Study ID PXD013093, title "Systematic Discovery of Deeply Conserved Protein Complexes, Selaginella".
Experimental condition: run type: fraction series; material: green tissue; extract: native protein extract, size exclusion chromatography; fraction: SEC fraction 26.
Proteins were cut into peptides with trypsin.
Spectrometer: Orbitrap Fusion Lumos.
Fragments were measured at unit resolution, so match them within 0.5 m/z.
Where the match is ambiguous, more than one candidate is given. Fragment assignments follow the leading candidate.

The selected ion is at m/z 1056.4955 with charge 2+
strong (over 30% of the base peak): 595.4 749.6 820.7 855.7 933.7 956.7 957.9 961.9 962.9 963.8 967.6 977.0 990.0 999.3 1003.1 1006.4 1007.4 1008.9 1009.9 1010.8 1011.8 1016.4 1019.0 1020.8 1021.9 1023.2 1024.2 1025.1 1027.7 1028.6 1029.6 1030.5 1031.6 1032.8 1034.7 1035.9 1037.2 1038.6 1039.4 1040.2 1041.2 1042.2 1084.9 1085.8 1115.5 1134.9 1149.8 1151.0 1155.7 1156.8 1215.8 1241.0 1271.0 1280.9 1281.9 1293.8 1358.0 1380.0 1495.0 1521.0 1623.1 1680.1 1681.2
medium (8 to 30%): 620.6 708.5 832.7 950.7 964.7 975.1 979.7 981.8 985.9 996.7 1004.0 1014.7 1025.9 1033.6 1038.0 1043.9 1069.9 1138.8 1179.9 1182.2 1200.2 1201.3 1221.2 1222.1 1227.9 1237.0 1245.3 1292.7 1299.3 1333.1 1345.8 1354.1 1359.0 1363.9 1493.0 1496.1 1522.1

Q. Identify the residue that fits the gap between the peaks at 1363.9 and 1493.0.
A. The step is 129.1; glutamate (E) has residue mass 129.0 and matches it.

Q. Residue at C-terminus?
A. That is lysine (K).

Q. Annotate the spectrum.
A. y(6) 620.6, y(7) 749.6, y(8) 820.7, y(9) 933.7, y(11) 1149.8, y(12) 1280.9, y(13) 1380.0, y(14) 1495.0, y(16) 1623.1, y(17) 1680.1, b(9) 832.7, b(14) 1363.9, b(15) 1493.0, b(14)-H2O 1345.8, y(19) 2+ or b(10) 963.8, y(11) M+1 1151.0, y(12) M+1 1281.9, y(14) M+1 1496.1, y(17) M+1 1681.2

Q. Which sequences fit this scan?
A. GEFVGGADVMSELAESGEISK
Reliability: very strong

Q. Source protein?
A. Uncharacterized protein GRXs5-2 (GRXs5-2, D8SGR4), residues 228 to 248; it is shared, with other genes numbering 1.